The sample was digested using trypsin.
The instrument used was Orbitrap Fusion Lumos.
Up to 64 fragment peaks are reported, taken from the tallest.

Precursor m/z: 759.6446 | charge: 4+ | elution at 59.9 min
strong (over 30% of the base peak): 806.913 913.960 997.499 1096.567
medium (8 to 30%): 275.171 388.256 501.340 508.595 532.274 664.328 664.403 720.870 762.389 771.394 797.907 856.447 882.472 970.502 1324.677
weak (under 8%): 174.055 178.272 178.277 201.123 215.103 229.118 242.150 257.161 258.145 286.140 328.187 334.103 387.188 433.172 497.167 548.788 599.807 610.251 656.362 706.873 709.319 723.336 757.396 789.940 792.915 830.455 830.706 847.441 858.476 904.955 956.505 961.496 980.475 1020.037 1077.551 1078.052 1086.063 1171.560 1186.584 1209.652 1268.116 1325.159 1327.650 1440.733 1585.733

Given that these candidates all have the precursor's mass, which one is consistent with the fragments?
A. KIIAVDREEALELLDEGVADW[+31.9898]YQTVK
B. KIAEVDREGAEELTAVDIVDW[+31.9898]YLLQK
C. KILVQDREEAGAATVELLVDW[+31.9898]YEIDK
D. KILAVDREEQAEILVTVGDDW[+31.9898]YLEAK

Result: B, KIAEVDREGAEELTAVDIVDW[+31.9898]YLLQK.

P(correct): 90%
What each peak is: 201.12 internal EV-CO | 215.10 internal VD | 229.12 internal EV | 242.15 internal LQ | 257.16 y2-H2O | 258.15 y2-NH3 | 275.17 y2 | 286.14 internal AVD | 328.19 internal VDI | 334.10 internal DW[+31.9898] | 387.19 internal TAVD | 388.26 y3 | 433.17 internal VDW[+31.9898] | 497.17 internal DW[+31.9898]Y | 501.34 y4 | 548.79 y8++ | 599.81 b11++ | 610.25 internal DW[+31.9898]YL | 656.36 b6 | 664.33 b12++ | 664.40 y5 | 720.87 b13++ | 762.39 b14-H2O++ | 771.39 b14++ | 797.91 b15-H2O++ | 806.91 b15++ | 847.44 b16-H2O++ | 856.45 b16++ | 882.47 y6 | 904.96 b17-H2O++ | 913.96 b17++ | 961.50 b18-H2O++ | 970.50 b18++ | 980.48 y7-NH3 | 997.50 y7 | 1020.04 b19++ | 1077.55 b20++ | 1078.05 b20++ isotope | 1096.57 y8 | 1186.58 b21++ | 1209.65 y9 | 1268.12 b22++ | 1324.68 y10 | 1327.65 b12 | 1440.73 b13